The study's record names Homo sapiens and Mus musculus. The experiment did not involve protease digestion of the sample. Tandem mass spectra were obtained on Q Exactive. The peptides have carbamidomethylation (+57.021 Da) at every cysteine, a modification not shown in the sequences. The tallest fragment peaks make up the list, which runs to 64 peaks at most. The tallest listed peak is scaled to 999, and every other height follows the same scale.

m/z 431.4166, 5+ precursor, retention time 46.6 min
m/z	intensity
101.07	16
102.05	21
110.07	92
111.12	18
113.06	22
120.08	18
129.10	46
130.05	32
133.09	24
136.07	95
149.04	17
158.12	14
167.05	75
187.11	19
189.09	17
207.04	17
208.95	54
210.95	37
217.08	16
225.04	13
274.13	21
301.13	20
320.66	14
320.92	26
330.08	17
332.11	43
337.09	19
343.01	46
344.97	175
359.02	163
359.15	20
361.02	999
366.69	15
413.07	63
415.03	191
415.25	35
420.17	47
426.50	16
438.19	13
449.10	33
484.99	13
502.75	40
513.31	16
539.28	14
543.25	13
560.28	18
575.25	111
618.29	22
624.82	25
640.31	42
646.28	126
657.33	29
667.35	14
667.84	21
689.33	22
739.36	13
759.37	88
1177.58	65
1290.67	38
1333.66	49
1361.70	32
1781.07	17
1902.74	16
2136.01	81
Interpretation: HYHHALPPSRHYPGREAQ - highly likely, 90%
Precursor mass error: +0.1 ppm
Matched intensity: 24%
Backbone bonds with an ion: 8 of 17
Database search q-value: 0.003
Protein match: Neurosecretory protein VGF (VGF, O15240)
Neutral mass: 2152.047 Da
Stretches of unproven order: H1-Y2, P7-H11, G14-Q18
Fragment assignments:
560.28,y_5
657.33,y_6
301.13,b_2
438.19,b_3
575.25,b_4
646.28,b_5
759.37,b_6
1333.66,b_11
130.05,y_1-NH3
543.25,y_5-NH3
640.31,y_6-NH3
320.66,y_6-NH3++
689.33,y_12-NH3++
420.17,b_3-H2O
618.29,a_5
101.07,Q immonium
102.05,E immonium
110.07,H immonium
136.07,Y immonium